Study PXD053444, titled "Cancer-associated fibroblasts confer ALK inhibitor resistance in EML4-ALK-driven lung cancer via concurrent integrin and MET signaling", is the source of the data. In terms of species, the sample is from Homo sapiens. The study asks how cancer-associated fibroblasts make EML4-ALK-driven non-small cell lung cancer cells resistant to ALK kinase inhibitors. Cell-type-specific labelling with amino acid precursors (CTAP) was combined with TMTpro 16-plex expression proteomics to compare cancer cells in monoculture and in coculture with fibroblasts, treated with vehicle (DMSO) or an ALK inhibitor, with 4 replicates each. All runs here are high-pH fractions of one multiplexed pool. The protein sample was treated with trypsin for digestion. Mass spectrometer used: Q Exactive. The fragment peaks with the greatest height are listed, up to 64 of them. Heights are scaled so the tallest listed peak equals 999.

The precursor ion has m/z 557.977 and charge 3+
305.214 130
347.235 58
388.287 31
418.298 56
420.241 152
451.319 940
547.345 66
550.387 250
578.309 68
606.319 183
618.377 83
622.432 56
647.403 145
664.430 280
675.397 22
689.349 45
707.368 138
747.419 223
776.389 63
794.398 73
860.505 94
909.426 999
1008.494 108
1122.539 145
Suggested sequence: [+304.2071]-DWTSDVNVK[+304.2071] [99%]
Modified residues: a TMTpro tag on the N-terminus and a TMTpro tag on K9; Elemental formula: C62[13C]14H120N14[15N]4O23; Intensity explained: 82%; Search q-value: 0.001; Protein's organism: Homo sapiens; Order not shown by the fragments: none
Matched peaks:
305.214 130 intact tag
347.235 58 ?
388.287 31 ?
418.298 56 ?
420.241 152 b1
451.319 940 y1
547.345 66 ?
550.387 250 y2
578.309 68 ?
606.319 183 b2
618.377 83 ?
622.432 56 ?
647.403 145 y3-NH3
664.430 280 y3
675.397 22 ?
689.349 45 ?
707.368 138 b3
747.419 223 ?
776.389 63 b4-H2O
794.398 73 b4
860.505 94 ?
909.426 999 b5
1008.494 108 b6
1122.539 145 b7